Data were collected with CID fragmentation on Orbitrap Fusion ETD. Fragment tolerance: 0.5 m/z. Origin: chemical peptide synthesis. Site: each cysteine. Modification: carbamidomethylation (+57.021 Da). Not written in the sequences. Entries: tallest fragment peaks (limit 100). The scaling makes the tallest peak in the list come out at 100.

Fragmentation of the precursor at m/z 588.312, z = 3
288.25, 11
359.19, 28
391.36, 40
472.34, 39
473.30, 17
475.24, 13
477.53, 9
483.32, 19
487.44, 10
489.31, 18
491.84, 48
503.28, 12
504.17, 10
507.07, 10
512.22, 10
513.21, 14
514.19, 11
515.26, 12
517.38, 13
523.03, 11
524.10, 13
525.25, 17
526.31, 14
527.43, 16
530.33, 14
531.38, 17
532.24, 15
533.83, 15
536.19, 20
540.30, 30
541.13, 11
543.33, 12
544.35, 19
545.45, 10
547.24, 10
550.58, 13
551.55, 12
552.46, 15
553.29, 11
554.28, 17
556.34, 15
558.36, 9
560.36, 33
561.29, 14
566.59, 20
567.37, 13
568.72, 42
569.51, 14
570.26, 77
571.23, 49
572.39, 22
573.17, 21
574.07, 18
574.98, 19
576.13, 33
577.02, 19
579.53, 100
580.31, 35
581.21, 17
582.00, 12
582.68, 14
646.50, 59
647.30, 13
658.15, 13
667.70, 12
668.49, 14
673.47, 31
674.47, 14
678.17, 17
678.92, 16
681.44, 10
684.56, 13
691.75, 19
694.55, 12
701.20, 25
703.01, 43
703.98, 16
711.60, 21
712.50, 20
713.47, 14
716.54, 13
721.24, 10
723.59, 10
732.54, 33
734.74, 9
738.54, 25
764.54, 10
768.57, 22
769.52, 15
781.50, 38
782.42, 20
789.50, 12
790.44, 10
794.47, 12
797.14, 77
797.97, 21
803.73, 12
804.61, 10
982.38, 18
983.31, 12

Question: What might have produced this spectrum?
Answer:
  GLEENAHCAPVLLALR	98%

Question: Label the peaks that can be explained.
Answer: y14++ (797.14), b12++ (646.50), b9++ (491.84), b13++ (703.01), y7++ (391.36), y4 (472.34), y7 (781.50), y13++ (732.54), b10++ (540.30), y3 (359.19), b14++ (738.54), y7 isotope (782.42), b9 (982.38), y6 (684.56), b9 isotope (983.31), b5 (543.33), y2 (288.25), y9++ (507.07)

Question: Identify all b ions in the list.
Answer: b5, b9, b10, b12, b13 and b14.

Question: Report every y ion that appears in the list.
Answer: y2, y3, y4, y6, y7, y9, y13 and y14.